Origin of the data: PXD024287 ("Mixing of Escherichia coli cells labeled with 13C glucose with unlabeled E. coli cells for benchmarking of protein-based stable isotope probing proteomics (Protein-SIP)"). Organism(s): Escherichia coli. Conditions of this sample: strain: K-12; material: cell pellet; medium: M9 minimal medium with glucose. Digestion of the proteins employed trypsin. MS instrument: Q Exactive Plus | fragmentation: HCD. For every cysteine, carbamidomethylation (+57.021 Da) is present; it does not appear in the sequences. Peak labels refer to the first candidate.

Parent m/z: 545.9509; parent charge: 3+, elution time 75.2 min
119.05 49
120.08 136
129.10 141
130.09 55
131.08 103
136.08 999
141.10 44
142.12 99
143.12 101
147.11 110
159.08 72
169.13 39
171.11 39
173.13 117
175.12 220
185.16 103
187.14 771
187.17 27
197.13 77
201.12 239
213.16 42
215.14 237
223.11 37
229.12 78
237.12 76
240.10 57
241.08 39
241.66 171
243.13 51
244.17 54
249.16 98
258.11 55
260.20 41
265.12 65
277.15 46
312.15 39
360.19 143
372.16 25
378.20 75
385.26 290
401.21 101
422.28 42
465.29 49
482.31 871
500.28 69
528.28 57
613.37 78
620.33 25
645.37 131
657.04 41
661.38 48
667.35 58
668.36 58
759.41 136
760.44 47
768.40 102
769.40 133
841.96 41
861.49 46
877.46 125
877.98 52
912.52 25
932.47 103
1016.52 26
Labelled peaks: 136.08 imm Y; 175.12 y1; 187.14 a2; 197.13 b2-H2O; 215.14 b2; 237.12 int(TY-CO); 240.10 int(EQ-H2O); 241.66 y4 2+; 243.13 int(LE); 249.16 int(YL-CO); 258.11 int(EQ); 265.12 int(TY); 277.15 int(YL); 360.19 b3-H2O; 378.20 b3; 385.26 y3; 465.29 y4-NH3; 482.31 y4; 620.33 b5; 645.37 y5; 759.41 y6; 1016.52 y8
Top candidate: ITYLEQENYPPLR
Confidence: 99%
Also possible: n/a
Formula: C75H114N18O23
Theoretical neutral mass: 1634.8304 Da
Explained intensity: 60%
Source protein: 3-phosphoshikimate 1-carboxyvinyltransferase (aroA, P0A6D4)
Organism: Escherichia coli
Measured neutral mass: 1634.831 Da
Stretches of unproven order: I1-T2, L4-E5, Q6-E7, P11-L12
Likely also present: TITIAELRDEKGELLVPER [z=4] - 401.21 y3; 500.28 y4; 613.37 y5; 912.52 y8